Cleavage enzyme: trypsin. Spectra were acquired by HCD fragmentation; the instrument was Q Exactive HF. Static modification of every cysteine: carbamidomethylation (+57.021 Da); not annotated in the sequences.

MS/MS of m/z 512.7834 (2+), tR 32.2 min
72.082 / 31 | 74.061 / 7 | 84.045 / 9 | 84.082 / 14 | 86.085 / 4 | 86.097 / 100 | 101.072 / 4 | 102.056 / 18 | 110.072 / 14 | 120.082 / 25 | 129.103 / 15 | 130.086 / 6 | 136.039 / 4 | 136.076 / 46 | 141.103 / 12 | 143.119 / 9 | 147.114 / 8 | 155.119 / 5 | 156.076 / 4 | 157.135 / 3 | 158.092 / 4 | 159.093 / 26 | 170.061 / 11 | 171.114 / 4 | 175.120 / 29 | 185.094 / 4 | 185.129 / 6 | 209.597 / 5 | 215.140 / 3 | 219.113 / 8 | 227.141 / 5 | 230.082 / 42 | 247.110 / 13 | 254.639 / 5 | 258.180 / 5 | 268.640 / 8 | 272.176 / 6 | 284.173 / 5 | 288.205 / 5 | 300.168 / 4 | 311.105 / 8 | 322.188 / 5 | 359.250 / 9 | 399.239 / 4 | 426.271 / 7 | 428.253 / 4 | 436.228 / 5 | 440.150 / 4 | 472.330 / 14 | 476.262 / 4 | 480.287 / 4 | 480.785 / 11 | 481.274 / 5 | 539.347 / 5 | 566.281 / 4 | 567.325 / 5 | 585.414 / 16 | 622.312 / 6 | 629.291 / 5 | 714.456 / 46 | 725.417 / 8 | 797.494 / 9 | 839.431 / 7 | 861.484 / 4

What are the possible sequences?
- YM[Oxidation]ELLALR - 99%

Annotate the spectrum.
- y1, 175.120
- y2, 288.205
- y4, 472.330
- y5, 585.414
- y6, 714.456
- y7, 861.484
- b2, 311.105
- b3, 440.150
- y1-NH3, 158.092
- y7-CH4SO, 797.494
- b2-CH4SO, 247.110
- precursor-CH4SO 2+, 480.785
- immonium E-H2O, 84.045
- immonium L/I, 86.097
- immonium E, 102.056
- immonium Y, 136.076

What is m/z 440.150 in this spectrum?
Peak at m/z 440.150, assigned b3: the first 3 residues (YME), charge 1+.